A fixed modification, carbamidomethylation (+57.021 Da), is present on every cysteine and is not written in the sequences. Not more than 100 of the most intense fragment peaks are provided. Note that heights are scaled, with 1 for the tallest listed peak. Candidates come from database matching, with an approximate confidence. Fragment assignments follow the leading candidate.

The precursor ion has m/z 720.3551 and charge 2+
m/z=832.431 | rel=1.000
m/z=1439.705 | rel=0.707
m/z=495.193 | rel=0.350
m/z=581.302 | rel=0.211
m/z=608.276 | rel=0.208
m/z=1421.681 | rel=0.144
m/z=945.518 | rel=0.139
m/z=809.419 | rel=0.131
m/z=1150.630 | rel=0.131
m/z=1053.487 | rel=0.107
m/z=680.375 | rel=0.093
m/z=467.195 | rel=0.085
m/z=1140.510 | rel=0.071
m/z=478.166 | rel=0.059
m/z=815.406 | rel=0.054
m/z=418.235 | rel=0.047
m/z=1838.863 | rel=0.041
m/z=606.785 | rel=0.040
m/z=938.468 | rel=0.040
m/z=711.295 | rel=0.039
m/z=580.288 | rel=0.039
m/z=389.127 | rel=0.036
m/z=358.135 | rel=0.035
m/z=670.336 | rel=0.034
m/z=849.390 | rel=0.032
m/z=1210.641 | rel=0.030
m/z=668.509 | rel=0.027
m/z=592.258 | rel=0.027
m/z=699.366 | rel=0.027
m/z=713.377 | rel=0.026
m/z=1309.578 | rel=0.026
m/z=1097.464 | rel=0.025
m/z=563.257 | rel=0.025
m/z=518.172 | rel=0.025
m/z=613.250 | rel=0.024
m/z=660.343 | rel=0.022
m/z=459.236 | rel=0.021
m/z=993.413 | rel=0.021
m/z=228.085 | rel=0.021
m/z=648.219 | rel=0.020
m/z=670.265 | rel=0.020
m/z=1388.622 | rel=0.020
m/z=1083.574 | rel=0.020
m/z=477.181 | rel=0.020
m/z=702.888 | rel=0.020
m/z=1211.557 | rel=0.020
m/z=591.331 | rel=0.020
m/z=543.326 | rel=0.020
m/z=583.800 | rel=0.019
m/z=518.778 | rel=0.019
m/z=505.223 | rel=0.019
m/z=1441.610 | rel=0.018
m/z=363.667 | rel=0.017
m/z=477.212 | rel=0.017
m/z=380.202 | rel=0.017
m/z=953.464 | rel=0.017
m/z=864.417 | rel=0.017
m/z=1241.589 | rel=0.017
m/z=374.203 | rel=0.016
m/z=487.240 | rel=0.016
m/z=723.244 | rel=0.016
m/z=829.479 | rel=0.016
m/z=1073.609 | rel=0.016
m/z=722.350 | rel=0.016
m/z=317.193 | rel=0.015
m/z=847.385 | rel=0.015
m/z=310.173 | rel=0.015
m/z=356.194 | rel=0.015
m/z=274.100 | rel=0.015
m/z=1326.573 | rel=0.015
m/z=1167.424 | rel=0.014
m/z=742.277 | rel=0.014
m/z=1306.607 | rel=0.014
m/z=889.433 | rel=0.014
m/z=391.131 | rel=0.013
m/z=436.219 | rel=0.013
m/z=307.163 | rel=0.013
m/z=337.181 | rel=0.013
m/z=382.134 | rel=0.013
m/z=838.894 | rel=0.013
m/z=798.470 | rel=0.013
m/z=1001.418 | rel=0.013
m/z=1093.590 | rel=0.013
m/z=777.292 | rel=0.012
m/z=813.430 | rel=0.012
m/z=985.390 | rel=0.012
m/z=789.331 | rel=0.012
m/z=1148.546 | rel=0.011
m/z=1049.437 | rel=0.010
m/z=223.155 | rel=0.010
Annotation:
mz,ion
358.135,b(3)
477.181,b(4)-H2O
478.166,b(4)-NH3
495.193,b(4)
580.288,a(5)
591.331,y(5)
608.276,b(5)
660.343,y(6)-H2O
815.406,y(8)-NH3
832.431,y(8)
849.390,b(8)
945.518,y(9)
1210.641,y(11)
1439.705,p
Suggested sequence: NDQHIPGSPFTAR (confidence 0.75)
Observed mass: 1438.696 Da

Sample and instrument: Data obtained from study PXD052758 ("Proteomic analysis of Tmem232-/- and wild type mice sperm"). Sample organism: Mus musculus. Experimental condition: material: sperm from caudal epididymis; time: 8 weeks old; multiplexed genotypes: Tmem232 knockout and wild type. Proteins were cut into peptides with trypsin. Acquisition instrument: timsTOF Pro. Charge deconvolution was applied to those fragments whose charge was readable.